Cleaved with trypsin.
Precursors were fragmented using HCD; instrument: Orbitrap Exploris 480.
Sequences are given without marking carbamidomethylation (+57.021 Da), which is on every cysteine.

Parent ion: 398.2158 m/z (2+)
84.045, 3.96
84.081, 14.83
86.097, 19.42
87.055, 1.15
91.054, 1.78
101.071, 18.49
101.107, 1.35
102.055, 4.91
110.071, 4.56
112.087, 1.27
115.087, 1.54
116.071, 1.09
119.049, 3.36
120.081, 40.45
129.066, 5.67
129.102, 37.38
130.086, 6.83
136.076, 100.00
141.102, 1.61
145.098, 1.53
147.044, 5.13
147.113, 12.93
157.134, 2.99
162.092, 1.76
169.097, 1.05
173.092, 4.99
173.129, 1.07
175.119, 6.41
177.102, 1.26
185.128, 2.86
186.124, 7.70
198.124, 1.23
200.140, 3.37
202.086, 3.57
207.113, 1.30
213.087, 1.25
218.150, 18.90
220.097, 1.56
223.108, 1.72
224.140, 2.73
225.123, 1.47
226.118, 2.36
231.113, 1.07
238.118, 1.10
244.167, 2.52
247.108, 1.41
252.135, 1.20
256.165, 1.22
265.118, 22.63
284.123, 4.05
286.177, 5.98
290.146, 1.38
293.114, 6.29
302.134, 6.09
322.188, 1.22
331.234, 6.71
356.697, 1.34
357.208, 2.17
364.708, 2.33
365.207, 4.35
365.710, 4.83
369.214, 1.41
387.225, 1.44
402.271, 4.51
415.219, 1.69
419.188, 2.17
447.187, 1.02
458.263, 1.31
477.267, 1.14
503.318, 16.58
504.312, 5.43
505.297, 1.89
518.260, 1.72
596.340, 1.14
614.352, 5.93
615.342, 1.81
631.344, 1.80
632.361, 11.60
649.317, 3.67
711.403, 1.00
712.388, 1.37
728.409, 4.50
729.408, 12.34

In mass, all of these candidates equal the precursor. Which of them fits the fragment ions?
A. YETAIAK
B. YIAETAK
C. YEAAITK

Pick A, YETAIAK. Per candidate, the matched b and y ions number 8 for A, 4 for B and 5 for C.

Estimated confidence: high, 99%
Annotated peaks:
147.113,y1
218.150,y2
331.234,y3
402.271,y4
503.318,y5
632.361,y6
293.114,b2
649.317,b6
129.102,y1-H2O
130.086,y1-NH3
200.140,y2-H2O
614.352,y6-H2O
447.187,b4-H2O
265.118,a2
145.098,internal-TA-CO
157.134,internal-AI-CO
173.092,internal-TA
185.128,internal-AI
256.165,internal-AIA
284.123,internal-ETA-H2O
286.177,internal-TAI
302.134,internal-ETA
415.219,internal-ETAI
84.045,immonium E-H2O
84.081,immonium K-NH3
86.097,immonium L/I
101.107,immonium K
102.055,immonium E
136.076,immonium Y